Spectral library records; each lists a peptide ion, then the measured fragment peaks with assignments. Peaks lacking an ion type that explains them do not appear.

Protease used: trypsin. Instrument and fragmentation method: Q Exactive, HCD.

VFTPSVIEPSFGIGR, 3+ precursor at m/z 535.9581
  120.081 100 "imm. F"
  733.399 75 "y7"
  636.347 28 "y6"
  549.314 28 "y5"
  402.245 24 "y4"
  367.202 20 "y7 2+"
  348.192 14 "b3"
  219.152 13 "a2"
  613.336 12 "b6-H2O"
  862.443 12 "y8"
  266.150 12 "internal-PSV-H2O"
  247.147 11 "b2"
  175.119 10 "y1"
  318.182 9 "internal-FGI"
  284.159 9 "internal-PSV"
Assignment confidence: high

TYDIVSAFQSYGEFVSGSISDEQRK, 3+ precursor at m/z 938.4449
  380.145 100 "b3"
  237.123 72 "a2"
  1106.538 56 "y10"
  244.129 49 "internal-VSG"
  1111.522 46 "y20 2+"
  265.118 36 "b2"
  1161.059 31 "y21 2+"
  894.941 28 "y16 2+"
  1538.739 27 "y14"
  1032.494 26 "y18 2+"
  1205.618 25 "y11"
  493.232 25 "b4"
  1352.679 23 "y12"
  1019.518 22 "y9"
  762.372 21 "y6"
  1788.846 16 "y16"
  465.234 14 "a4"
  226.119 13 "internal-VSG-H2O"
  1481.700 13 "y13"
  560.313 11 "y4"
Assignment confidence: high

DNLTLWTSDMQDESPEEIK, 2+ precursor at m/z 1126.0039
  426.200 100 "b4-H2O"
  1508.652 67 "y13"
  615.339 63 "y5"
  230.078 60 "b2"
  1694.728 51 "y14"
  1407.597 48 "y12"
  539.285 47 "b5-H2O"
  159.092 36 "imm. W"
  343.164 35 "b3"
  702.370 34 "y6"
  444.212 28 "b4"
  946.436 23 "y8"
  1320.564 22 "y11"
  356.146 19 "internal-PEE"
  1206.543 17 "y10 isotope"
  831.413 17 "y7"
  1205.539 17 "y10"
  743.373 17 "b6"
  1807.814 15 "y15"
  726.346 15 "b6-NH3"
  557.295 15 "b5"
  227.104 14 "internal-PE"
  1074.495 13 "y9"
  260.198 10 "y2"
  228.136 10 "internal-NL"
  844.415 10 "b7"
  215.140 10 "internal-LT"
  197.129 9 "internal-LT-H2O"
  725.369 9 "b6-H2O"
  443.178 9 "internal-ESPE"
  827.396 8 "b7-NH3"
Assignment confidence: high

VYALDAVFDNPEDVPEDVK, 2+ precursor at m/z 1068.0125
  587.304 100 "y5"
  334.176 28 "b3"
  263.139 26 "b2"
  1403.633 25 "y12"
  1027.495 25 "y9"
  342.130 21 "internal-PED"
  686.372 19 "y6"
  441.198 17 "internal-PEDV"
  235.144 16 "a2"
  633.325 13 "b6"
  1141.537 12 "y10"
  1256.561 11 "y11"
  300.155 11 "internal-ALD"
  463.219 8 "internal-YALD"
  1502.698 8 "y13"
  246.181 8 "y2"
  286.140 7 "internal-DAV"
  371.192 7 "internal-ALDA"
  1688.771 7 "y15"
  361.208 6 "y3"
  732.394 6 "b7"
  562.288 5 "b5"
  569.290 5 "y5-H2O"
  235.108 5 "internal-YA"
  1573.736 5 "y14"
  544.277 5 "b5-H2O"
  605.332 5 "a6"
  227.103 4 "internal-PE"
  147.113 3 "y1"
  229.119 3 "internal-LD"
  615.315 3 "b6-H2O"
  399.226 3 "internal-LDAV"
  456.172 3 "internal-DNPE"
  348.192 3 "internal-YAL"
  185.128 3 "internal-AL"
  490.250 2 "y4"
  930.440 2 "y8"
Assignment confidence: high